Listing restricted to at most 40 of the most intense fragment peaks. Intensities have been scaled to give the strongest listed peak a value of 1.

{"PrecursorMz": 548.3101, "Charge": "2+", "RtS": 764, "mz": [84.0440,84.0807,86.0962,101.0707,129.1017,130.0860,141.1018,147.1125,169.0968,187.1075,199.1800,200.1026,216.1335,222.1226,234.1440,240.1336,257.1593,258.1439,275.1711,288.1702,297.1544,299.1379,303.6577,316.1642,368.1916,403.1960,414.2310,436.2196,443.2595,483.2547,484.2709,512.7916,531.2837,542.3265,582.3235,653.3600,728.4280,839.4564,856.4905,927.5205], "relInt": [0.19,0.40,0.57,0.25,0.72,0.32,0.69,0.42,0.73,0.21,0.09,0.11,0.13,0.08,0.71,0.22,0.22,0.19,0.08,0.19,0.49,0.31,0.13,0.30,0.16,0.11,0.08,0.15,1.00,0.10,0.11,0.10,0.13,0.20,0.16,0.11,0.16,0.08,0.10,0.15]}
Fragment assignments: 84.0440 [immonium Q-NH3], 84.0807 [immonium K-NH3], 101.0707 [immonium Q], 129.1017 [y_1-H2O], 130.0860 [y_1-NH3], 141.1018 [a_2], 147.1125 [y_1], 169.0968 [b_2], 200.1026 [internal AQ], 222.1226 [b_3-H2O], 240.1336 [b_3], 257.1593 [y_2-H2O], 258.1439 [y_2-NH3], 275.1711 [y_2], 297.1544 [internal PAQ], 368.1916 [b_4], 414.2310 [internal QK(cm)V], 443.2595 [y_4], 483.2547 [internal PAQK(cm)], 512.7916 [y_9++], 542.3265 [y_5], 582.3235 [internal PAQK(cm)V], 653.3600 [b_6], 728.4280 [y_6], 839.4564 [y_7-NH3], 856.4905 [y_7], 927.5205 [y_8]
Proposed sequence: APAQK(cm)VPAQK, fair, 75%; else something else, speculative, 25%

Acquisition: Species in the dataset: Caenorhabditis elegans and Homo sapiens. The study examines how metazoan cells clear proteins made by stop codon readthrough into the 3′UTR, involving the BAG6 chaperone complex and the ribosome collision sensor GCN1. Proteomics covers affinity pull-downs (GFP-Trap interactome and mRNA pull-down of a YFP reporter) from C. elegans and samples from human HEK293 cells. Protein digestion was performed with trypsin. These are HCD spectra acquired on Q Exactive HF.